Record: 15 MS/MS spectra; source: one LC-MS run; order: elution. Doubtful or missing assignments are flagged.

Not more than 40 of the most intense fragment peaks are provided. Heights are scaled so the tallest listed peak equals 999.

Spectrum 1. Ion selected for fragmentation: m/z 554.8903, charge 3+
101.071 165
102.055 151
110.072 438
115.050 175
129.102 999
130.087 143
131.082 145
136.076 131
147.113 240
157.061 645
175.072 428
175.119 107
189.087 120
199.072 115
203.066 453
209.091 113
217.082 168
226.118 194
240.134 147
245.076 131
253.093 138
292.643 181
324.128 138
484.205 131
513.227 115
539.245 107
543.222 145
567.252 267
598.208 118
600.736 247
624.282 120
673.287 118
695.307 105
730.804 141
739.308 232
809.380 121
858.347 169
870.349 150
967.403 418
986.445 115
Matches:
1. DEEGHQPMDMC[Carbamidomethyl]SVK, probability 90%
Ions assigned: Q immonium 101.071 | E immonium 102.055 | H immonium 110.072 | y(1)-H2O 129.102 | y(1)-NH3 130.087 | y(1) 147.113 | a(2) 217.082 | b(2) 245.076 | int. EGH 324.128 | y(8) 2+ 484.205 | y(5) 624.282 | y(6) 739.308 | y(7) 870.349 | y(8) 967.403

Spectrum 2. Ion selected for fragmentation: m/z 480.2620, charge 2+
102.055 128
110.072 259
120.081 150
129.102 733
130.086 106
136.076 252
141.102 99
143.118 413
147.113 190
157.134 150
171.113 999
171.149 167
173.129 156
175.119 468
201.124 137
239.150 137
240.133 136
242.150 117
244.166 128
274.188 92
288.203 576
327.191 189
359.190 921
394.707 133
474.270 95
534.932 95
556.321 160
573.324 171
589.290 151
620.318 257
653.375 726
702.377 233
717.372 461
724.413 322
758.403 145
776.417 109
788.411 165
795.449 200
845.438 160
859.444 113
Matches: no reliable match

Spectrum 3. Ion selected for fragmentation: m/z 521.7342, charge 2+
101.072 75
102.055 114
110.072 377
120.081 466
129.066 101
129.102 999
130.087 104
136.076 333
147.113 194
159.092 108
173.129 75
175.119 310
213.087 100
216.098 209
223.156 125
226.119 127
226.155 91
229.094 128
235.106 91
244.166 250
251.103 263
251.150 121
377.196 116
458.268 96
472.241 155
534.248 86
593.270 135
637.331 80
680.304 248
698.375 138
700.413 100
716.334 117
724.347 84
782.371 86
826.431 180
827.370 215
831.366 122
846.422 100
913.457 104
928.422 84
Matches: unidentified

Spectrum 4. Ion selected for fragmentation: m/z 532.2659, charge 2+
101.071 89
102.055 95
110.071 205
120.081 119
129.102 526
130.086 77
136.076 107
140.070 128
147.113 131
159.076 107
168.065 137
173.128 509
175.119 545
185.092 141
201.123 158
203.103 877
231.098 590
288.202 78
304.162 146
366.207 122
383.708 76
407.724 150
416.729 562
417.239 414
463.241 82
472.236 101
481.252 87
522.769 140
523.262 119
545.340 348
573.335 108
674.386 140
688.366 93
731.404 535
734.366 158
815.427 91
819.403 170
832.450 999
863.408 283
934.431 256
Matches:
1. SIESLETER, probability 60%
Ions assigned: E immonium 102.055 | a(2) 173.128 | y(1) 175.119 | b(2) 201.123 | y(2) 304.162 | precursor-H2O 2+ 523.262 | y(6) 734.366 | y(7) 863.408

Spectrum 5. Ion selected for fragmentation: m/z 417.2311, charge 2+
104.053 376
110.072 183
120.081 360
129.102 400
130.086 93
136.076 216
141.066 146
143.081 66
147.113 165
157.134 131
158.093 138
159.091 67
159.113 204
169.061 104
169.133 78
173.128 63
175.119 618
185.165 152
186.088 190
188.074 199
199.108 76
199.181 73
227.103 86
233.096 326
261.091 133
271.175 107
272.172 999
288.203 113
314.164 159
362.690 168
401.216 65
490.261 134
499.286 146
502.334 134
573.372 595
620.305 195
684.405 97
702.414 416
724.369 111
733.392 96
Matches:
1. MEATILR, probability 90%
Ions assigned: M immonium 104.053 | y(1)-NH3 158.093 | y(1) 175.119 | a(2) 233.096 | b(2) 261.091 | y(2)-NH3 271.175 | y(2) 288.203 | y(4) 502.334 | y(5) 573.372 | y(6)-H2O 684.405 | y(6) 702.414

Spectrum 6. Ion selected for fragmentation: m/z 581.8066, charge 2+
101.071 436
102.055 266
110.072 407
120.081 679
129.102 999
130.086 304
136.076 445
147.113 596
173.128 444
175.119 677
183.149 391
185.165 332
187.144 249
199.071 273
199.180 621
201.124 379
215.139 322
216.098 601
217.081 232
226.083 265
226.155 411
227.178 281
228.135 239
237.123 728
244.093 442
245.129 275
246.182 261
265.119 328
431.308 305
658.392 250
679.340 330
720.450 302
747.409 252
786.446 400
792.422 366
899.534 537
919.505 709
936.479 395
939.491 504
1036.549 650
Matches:
1. NEGFQELVVK, probability 65%
Ions assigned: Q immonium 101.071 | E immonium 102.055 | F immonium 120.081 | y(1)-H2O 129.102 | y(1)-NH3 130.086 | y(1) 147.113 | a(2) 216.098 | b(2)-H2O 226.083 | b(2) 244.093 | y(2) 246.182

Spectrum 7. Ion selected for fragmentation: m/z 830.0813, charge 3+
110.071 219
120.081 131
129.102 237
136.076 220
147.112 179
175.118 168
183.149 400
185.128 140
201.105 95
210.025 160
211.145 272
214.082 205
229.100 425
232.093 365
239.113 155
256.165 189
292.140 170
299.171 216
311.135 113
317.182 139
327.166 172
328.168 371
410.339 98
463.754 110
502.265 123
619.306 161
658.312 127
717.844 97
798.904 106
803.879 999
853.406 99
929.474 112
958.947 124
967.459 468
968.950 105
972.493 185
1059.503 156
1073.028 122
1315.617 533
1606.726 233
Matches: no confident match

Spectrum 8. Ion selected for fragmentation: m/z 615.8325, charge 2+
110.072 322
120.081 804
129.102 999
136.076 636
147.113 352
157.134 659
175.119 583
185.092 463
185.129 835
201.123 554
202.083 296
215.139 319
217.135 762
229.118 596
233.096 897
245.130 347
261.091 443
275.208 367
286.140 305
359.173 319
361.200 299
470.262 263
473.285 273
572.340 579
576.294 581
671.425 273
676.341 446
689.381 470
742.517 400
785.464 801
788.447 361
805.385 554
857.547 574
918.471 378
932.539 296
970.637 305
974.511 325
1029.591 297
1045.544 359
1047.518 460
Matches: not identified

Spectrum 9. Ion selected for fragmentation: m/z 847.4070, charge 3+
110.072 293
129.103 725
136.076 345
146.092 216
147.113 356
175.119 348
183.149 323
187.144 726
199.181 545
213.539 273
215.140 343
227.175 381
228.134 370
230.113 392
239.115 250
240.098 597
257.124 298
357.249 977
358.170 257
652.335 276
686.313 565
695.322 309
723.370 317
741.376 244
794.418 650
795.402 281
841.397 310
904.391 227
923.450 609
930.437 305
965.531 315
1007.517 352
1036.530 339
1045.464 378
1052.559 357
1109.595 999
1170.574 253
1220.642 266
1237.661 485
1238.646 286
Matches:
1. GERLDDLMDKTDDLEAASATFAR, probability 90%
Ions assigned: y(1) 175.119 | int. AAS 230.113 | y(6) 652.335 | b(6) 686.313 | b(12) 2+ 695.322 | y(7) 723.370 | y(8) 794.418 | precursor-H2O 3+ 841.397 | y(9) 923.450 | b(8) 930.437 | y(10) 1036.530 | b(9) 1045.464

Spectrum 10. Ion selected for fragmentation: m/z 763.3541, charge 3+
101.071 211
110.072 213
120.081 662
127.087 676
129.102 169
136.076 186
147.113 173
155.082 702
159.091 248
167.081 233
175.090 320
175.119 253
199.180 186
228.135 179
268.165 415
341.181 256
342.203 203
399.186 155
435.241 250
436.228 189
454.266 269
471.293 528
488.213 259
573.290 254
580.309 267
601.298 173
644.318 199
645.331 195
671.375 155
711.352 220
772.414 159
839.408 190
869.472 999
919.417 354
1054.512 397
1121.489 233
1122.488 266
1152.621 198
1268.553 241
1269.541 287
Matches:
1. GTLLMQDFVYTDEMAHFNR, probability 55%
Ions assigned: Q immonium 101.071 | H immonium 110.072 | F immonium 120.081 | Y immonium 136.076 | y(1) 175.119 | y(3) 436.228 | y(4) 573.290 | y(5) 644.318

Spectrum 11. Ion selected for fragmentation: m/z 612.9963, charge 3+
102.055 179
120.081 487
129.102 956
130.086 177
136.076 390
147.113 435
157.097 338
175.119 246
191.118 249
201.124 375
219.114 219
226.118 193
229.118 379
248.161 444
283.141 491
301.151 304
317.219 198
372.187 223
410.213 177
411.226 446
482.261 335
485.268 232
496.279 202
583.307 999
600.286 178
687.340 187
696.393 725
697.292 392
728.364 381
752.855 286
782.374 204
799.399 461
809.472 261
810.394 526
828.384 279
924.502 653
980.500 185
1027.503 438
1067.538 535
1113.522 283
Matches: unassigned

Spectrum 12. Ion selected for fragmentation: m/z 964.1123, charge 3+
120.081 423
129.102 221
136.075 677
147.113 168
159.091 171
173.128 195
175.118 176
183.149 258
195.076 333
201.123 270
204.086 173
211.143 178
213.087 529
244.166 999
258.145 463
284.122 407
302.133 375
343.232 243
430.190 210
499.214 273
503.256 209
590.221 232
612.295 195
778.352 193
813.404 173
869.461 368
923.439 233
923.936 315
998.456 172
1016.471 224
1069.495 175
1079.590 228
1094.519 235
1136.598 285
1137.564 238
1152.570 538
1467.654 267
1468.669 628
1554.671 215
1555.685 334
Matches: not identified

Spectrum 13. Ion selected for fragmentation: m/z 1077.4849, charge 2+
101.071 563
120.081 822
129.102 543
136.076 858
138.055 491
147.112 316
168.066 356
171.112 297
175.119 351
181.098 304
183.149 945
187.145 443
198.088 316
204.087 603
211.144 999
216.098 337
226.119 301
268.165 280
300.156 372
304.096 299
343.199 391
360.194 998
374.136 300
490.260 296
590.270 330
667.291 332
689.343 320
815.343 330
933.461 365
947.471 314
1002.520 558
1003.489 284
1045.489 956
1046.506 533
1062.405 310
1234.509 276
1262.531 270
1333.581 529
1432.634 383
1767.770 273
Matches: no reliable match

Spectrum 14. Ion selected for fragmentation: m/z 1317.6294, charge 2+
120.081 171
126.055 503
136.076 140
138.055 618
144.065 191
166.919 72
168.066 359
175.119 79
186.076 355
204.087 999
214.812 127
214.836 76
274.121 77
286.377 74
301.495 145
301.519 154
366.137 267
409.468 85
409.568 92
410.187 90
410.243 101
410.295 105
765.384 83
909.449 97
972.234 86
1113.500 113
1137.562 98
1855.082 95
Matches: no reliable match

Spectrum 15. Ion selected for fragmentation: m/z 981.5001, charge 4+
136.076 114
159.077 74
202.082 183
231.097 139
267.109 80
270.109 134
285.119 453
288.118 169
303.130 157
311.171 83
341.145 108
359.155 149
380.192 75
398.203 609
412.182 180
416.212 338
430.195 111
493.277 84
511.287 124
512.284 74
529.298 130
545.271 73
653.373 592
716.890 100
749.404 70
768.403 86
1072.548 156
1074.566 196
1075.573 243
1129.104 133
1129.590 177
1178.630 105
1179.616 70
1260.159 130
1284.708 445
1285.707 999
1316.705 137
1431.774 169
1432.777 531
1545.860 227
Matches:
1. ASEGAAYDP[Oxidation]VNSILYVIGSTSHLMHAIDIIDPANPVR, probability 80%
Ions assigned: Y immonium 136.076 | b(2) 159.077 | b(3)-H2O 270.109 | b(3) 288.118 | int. NPV 311.171 | int. PANP 380.192 | y(6) 653.373 | y(7) 768.403 | y(20) 2+ 1072.548 | y(21) 2+ 1129.104 | y(22) 2+ 1178.630 | y(23) 2+ 1260.159 | y(24) 2+ 1316.705

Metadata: Organism(s): Dreissena rostriformis bugensis. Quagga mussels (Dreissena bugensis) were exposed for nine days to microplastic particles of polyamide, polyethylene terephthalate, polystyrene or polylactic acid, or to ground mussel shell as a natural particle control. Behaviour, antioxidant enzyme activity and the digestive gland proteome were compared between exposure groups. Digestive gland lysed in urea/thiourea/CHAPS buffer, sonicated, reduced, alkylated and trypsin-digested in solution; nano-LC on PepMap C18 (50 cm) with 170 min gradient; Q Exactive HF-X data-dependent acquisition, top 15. Experimental condition: material: digestive gland. The sample was digested using trypsin. Source instrument: Q Exactive HF-X.